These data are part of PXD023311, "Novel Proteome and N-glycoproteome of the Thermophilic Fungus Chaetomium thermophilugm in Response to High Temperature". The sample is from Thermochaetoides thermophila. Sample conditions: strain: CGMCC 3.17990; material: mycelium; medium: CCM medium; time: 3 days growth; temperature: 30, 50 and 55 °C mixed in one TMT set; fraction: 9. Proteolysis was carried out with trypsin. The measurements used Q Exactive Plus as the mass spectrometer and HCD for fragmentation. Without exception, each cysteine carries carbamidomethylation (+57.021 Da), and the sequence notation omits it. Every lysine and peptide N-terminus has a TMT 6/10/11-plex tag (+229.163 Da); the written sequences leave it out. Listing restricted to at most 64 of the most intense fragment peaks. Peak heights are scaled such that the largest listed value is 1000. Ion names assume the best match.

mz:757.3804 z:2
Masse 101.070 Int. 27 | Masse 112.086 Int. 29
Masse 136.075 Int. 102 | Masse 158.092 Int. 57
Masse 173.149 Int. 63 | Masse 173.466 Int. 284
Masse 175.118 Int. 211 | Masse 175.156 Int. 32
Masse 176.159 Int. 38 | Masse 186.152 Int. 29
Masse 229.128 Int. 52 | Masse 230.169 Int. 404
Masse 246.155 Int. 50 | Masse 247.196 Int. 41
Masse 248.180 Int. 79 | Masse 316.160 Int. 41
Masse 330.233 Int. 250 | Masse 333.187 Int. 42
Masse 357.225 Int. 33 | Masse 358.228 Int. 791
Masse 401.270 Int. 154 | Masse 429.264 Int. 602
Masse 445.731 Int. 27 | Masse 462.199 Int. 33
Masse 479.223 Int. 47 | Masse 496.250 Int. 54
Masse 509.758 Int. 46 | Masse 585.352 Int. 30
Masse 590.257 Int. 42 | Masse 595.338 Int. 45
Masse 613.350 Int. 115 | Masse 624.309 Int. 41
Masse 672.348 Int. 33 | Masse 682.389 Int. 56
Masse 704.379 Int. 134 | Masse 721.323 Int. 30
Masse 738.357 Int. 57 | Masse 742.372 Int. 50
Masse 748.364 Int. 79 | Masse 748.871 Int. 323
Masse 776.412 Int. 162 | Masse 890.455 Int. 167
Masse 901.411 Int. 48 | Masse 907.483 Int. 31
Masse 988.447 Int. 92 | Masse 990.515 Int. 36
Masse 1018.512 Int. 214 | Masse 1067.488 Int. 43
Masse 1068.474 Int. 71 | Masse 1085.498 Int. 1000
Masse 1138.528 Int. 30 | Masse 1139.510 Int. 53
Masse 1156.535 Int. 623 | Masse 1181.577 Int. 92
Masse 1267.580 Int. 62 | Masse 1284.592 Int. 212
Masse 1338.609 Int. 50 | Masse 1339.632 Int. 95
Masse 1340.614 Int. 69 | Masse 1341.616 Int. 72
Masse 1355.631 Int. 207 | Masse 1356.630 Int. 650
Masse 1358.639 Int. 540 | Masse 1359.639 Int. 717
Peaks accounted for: 101.070 -> Imm-Q, 112.086 -> Imm-R-NH3, 136.075 -> Imm-Y, 158.092 -> y1-NH3, 175.118 -> y1, 229.128 -> y2-NH3, 230.169 -> cleaved tag, 246.155 -> y2, 316.160 -> y3-NH3, 330.233 -> a1, 333.187 -> y3, 358.228 -> b1, 401.270 -> a2, 429.264 -> b2, 462.199 -> int. PSYN, 479.223 -> y4-NH3, 496.250 -> y4, 585.352 -> a4, 590.257 -> int. PSYNQ, 595.338 -> b4-H2O, 613.350 -> b4, 624.309 -> y5, 721.323 -> y6-NH3, 738.357 -> y6, 748.871 -> precursor-NH3++, 776.412 -> b5, 890.455 -> b6, 901.411 -> y7, 988.447 -> y8, 990.515 -> a7, 1018.512 -> b7, 1067.488 -> y9-H2O, 1068.474 -> y9-NH3, 1085.498 -> y9, 1138.528 -> y10-H2O, 1139.510 -> y10-NH3, 1156.535 -> y10, 1181.577 -> b8
Top hit: QAPSYNQYSAR [confident]
Elemental formula: C63[13C]4H101N18[15N]O21
Theoretical neutral mass: 1512.7524 Da
Matched intensity: 63%
Backbone bonds with an ion: 10 of 10
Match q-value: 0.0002
Protein's organism: Chaetomium thermophilum
Neutral mass: 1512.746 Da
Order taken from the database: none